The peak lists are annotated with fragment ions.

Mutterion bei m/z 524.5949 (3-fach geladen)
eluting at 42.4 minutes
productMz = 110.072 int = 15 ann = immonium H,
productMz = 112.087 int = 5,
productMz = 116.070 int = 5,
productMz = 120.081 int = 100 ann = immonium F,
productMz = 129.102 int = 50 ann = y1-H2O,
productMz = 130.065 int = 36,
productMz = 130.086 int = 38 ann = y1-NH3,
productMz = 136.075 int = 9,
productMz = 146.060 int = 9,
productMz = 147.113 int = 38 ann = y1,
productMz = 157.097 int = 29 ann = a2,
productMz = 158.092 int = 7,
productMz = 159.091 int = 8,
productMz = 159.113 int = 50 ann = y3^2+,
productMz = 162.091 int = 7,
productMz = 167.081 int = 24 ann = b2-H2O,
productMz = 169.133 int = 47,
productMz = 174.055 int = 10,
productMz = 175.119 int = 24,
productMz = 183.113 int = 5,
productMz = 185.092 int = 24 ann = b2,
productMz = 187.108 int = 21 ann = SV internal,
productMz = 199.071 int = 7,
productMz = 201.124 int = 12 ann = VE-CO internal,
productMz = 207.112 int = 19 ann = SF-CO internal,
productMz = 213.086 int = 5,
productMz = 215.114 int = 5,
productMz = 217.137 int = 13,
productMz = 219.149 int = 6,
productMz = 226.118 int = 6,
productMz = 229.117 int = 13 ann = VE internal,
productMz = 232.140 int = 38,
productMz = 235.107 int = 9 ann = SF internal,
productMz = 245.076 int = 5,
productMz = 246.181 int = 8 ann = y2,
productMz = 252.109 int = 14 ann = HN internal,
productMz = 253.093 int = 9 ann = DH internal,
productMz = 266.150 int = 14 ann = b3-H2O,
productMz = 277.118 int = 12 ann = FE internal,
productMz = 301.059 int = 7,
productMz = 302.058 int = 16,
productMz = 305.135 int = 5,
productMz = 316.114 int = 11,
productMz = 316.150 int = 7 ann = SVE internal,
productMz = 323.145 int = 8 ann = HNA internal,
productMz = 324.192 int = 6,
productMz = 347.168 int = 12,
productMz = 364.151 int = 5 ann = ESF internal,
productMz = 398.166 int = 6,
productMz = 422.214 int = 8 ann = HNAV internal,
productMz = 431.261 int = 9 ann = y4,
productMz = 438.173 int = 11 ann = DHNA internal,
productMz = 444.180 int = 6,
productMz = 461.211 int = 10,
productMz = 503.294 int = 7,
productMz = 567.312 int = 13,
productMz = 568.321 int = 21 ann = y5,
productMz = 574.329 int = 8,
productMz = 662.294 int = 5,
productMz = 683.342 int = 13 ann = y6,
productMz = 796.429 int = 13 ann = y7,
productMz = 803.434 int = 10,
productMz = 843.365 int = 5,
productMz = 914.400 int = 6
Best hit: PSVESFELDHNAVK, probability 99%
Modified residues: none; Precursor mass error: +0.1 ppm; Organism: Priestia megaterium; Measured neutral mass: 1570.763 Da; Order taken from the database: P1-S2, V3-E7

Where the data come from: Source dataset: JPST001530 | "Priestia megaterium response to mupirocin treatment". Organism of origin: Priestia megaterium NBRC 15308 = ATCC 14581. Sample conditions: strain: NBRC 15308 (ATCC 14581). Protein digestion was performed with trypsin. Data acquired on Q Exactive.